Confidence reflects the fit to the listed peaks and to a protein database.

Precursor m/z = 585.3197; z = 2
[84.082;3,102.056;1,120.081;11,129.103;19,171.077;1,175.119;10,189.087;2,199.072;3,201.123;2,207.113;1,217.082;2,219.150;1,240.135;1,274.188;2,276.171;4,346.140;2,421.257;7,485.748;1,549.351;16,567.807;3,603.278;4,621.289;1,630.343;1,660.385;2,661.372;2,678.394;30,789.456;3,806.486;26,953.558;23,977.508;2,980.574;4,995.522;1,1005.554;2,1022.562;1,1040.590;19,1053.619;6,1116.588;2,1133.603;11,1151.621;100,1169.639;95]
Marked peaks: 175.119 -> y1+ +R, 274.188 -> y2+ +V, 421.257 -> y3+ +F, 549.351 -> y4+ +K, 678.394 -> y5+ +E, 806.486 -> y6+ +K, 953.558 -> y7+ +F, 1040.590 -> y8+ +S, 217.082 -> b2+ +ES, 621.289 -> b5+ +FKE, 995.522 -> b8+ +KFV, 660.385 -> y5-H2O+, 661.372 -> y5-NH3+, 789.456 -> y6-NH3+, 199.072 -> b2-H2O+, 346.140 -> b3-H2O+, 603.278 -> b5-H2O+, 977.508 -> b8-H2O+, 102.056 -> a1+, 189.087 -> a2+, 1169.639 -> precursor+, 84.082 -> imm(K-NH3), 120.081 -> imm(F)
Peptide candidates:
1) ESFKEKFVR (confident, 99%)
Mods: none; Calculated monoisotopic mass: 1168.6241 Da; Error: +0.7 ppm; Intensity explained: 62%; Cleavages seen: 8 of 8; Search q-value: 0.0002; Species: Homo sapiens; Observed mass: 1168.625 Da; Residues the ladder does not order: none

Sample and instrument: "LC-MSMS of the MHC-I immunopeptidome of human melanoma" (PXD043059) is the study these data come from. Sample origin: Homo sapiens. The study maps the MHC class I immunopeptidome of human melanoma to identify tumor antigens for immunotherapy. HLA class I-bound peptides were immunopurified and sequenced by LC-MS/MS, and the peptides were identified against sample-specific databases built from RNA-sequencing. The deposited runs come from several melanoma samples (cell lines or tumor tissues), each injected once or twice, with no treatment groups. Experimental condition: extract: MHC class I immunoprecipitated peptides. The experiment did not involve protease digestion of the sample. For these measurements the instrument was orbitrap.